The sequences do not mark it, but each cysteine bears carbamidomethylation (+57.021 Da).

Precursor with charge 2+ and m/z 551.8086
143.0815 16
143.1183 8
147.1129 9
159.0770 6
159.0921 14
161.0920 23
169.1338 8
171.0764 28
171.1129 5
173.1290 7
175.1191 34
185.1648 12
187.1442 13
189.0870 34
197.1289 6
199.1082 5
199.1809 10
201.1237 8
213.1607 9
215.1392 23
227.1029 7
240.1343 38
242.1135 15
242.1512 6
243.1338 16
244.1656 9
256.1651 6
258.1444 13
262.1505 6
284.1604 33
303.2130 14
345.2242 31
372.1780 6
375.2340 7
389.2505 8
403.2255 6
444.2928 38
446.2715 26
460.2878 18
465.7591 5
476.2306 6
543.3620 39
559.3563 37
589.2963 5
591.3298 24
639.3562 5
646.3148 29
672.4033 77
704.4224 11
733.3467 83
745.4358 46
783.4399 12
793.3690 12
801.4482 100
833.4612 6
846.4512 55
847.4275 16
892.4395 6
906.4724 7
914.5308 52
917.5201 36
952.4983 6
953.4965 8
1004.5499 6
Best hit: STLQ(+0.98)EVVGIR
Conf.: 0.99
Chemical formula: C47H83N13O17; Mass error: -0.3 ppm; Source protein: Immunoglobulin superfamily member 8 (IGSF8, Q969P0); Residues: 214-223; Measured neutral mass: 1101.603 Da; Order taken from the database: S1-T2, G8-I9
Peak assignments: y1 175.1191 | y3 345.2242 | y4 444.2928 | y5 543.3620 | y6 672.4033 | y7 801.4482 | y8 914.5308 | b2 189.0870 | y7-H2O 783.4399 | b2-H2O 171.0764 | b3-H2O 284.1604 | a2 161.0920 | int(VVG) 256.1651 | int(LQ(+0.98)E) 372.1780

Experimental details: The analysed material came from Homo sapiens. Sample conditions: strain: HEK293T; material: virus-like particles; genotype: GAG-unrelated bait (control). Enzymatic digestion was performed using trypsin. The fragments were produced by HCD.